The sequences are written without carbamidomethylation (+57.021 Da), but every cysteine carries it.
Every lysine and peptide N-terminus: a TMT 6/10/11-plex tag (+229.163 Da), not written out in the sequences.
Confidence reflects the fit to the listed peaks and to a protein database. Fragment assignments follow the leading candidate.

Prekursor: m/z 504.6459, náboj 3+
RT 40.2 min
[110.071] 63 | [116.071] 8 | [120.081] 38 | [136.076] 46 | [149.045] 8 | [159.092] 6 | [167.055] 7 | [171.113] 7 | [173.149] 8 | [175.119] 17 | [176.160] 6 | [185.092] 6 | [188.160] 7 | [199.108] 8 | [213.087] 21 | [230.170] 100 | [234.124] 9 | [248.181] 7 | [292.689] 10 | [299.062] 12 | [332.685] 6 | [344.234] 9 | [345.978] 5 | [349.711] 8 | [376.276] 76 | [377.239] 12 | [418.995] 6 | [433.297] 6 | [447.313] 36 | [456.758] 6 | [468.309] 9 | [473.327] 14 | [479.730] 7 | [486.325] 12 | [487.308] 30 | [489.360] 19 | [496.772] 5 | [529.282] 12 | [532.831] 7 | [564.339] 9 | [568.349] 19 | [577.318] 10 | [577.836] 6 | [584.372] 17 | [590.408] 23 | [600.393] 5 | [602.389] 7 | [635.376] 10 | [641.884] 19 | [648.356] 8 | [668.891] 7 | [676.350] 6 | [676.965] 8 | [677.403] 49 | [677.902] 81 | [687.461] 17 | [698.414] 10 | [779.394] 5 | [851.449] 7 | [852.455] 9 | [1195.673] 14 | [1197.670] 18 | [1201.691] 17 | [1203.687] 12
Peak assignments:
immonium F	120.081
tag ion	230.170
y1	376.276
b1	377.239
y4++	468.309
y5++	532.831
y6++	568.349
b3	577.318
b4	648.356
b5	779.394
Leading candidate: FAEAMKK [0.99]
Modified residues: only the fixed ones
Formula: C61[13C]12H121N12[15N]3O16S
Share of listed intensity explained: 26%
Backbone bonds with an ion: 6 of 6
Protein: Succinate-semialdehyde dehydrogenase, mitochondrial (Aldh5a1, Q8BWF0)
Residues: 348-354
Taxon: Mus musculus

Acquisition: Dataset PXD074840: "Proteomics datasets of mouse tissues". Source organism: Mus musculus. The digestion used trypsin. Precursors were fragmented using HCD; instrument: Orbitrap Exploris 240.